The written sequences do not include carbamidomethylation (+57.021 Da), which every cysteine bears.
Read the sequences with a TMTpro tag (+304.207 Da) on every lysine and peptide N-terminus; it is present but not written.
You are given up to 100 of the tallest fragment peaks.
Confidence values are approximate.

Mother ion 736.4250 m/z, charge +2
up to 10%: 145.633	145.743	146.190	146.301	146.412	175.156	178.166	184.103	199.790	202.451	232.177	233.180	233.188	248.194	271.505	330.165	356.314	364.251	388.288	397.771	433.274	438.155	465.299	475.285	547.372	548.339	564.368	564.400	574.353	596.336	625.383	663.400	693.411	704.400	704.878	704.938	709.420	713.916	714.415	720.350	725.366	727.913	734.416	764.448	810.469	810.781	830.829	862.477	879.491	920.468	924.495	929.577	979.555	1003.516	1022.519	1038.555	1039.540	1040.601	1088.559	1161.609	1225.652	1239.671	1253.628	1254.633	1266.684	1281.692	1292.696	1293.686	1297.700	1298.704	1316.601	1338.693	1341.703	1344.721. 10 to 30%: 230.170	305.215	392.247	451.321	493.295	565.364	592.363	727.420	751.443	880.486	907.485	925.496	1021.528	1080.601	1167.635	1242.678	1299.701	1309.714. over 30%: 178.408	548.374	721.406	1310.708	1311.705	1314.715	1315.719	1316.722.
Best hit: STVEWNK - firm
Modifications: only the fixed ones; Calculated mass: 1470.8328 Da; Mass error: +1.8 ppm; Bonds covered: 6 of 6; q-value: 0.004; From protein: eIF5-mimic protein 2 (BZW1, Q7L1Q6); Location: 302-308; Organism: Homo sapiens; Order taken from the database: none
Identified fragments: y1 at 451.32 | y2 at 565.36 | y3 at 751.44 | y4 at 880.49 | y5 at 979.56 | y6 at 1080.60 | b1 at 392.25 | b2 at 493.30 | b3 at 592.36 | b4 at 721.41 | b5 at 907.49 | b6 at 1021.53 | y2-NH3 at 548.34 | y3-NH3 at 734.42 | y4-H2O at 862.48 | b2-H2O at 475.29 | b3-H2O at 574.35 | b6-H2O at 1003.52 | a1 at 364.25 | a2 at 465.30 | a3 at 564.37 | a4 at 693.41 | a5 at 879.49 | prec-H2O 2+ at 727.42 | prec-NH3 2+ at 727.91 | internal TVE at 330.17 | cleaved tag at 305.22

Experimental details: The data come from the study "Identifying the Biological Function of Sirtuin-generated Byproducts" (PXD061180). The sample comes from Homo sapiens. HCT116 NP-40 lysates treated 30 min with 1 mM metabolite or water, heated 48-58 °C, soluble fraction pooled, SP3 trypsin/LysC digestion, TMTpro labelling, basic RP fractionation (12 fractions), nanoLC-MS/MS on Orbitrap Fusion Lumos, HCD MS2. Enzyme used for proteolysis: trypsin. Fragmentation was carried out by HCD, with Orbitrap Fusion Lumos as the instrument.